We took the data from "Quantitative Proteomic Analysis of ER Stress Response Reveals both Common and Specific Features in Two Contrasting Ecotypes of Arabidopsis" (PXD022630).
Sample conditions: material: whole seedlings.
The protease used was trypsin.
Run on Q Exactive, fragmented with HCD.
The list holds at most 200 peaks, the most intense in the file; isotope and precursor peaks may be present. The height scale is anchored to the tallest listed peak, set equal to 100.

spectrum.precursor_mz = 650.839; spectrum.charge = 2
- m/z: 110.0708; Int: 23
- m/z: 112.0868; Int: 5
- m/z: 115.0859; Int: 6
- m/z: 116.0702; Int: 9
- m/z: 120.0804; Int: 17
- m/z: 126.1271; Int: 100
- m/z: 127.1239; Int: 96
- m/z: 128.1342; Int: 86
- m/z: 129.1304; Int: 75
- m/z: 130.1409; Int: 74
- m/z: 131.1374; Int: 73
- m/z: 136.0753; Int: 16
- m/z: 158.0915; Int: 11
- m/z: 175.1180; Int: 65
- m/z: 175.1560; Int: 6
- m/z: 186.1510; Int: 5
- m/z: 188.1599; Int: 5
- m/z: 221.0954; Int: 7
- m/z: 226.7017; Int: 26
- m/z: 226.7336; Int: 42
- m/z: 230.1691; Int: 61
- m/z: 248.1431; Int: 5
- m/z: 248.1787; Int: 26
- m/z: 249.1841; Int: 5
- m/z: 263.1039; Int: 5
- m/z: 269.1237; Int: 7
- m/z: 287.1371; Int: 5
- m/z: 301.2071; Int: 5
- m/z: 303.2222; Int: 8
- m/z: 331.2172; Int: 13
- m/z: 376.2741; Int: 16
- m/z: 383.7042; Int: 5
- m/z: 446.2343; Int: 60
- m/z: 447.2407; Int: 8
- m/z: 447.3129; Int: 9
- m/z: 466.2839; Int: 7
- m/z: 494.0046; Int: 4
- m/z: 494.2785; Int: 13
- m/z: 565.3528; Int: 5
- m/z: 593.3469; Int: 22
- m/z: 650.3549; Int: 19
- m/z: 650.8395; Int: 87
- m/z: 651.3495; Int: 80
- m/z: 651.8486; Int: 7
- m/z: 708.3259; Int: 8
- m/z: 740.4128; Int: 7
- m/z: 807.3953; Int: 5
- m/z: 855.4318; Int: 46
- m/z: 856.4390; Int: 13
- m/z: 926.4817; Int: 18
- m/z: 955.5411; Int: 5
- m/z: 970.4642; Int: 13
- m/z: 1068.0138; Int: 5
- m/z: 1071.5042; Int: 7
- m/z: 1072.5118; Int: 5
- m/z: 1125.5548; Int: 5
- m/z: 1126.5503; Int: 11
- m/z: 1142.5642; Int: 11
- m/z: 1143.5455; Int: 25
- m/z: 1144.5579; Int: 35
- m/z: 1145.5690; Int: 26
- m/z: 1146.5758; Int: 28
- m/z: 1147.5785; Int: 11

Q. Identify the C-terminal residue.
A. R (arginine).

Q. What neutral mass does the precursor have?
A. (m/z − 1.00728) × 2 = 1299.663 Da.

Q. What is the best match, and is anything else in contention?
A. [TMT6plex]-TYVFDAAER [very strong]

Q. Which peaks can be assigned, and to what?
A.
ion	m/z
R-NH3 immonium	112.0868
F immonium	120.0804
reporter ion	126.1271
reporter ion	127.1239
reporter ion	128.1342
reporter ion	129.1304
reporter ion	130.1409
reporter ion	131.1374
Y immonium	136.0753
y1-NH3	158.0915
y1	175.1180
tag ion	230.1691
internal FD	263.1039
y2-NH3	287.1371
a1	303.2222
b1	331.2172
y4	446.2343
y4 isotope	447.2407
a2	466.2839
b2	494.2785
a3	565.3528
b3	593.3469
precursor++	650.8395
precursor++ isotope	651.3495
precursor++ 2nd isotope	651.8486
y6	708.3259
b4	740.4128
y7	807.3953
b5	855.4318
b5 isotope	856.4390
b6	926.4817
y8	970.4642
b8	1126.5503

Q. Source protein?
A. (thale cress) hypothetical protein (AT9943_LOCUS1679, A0A7G2DXE0), residues 324 to 332; it is shared, with other genes numbering 4.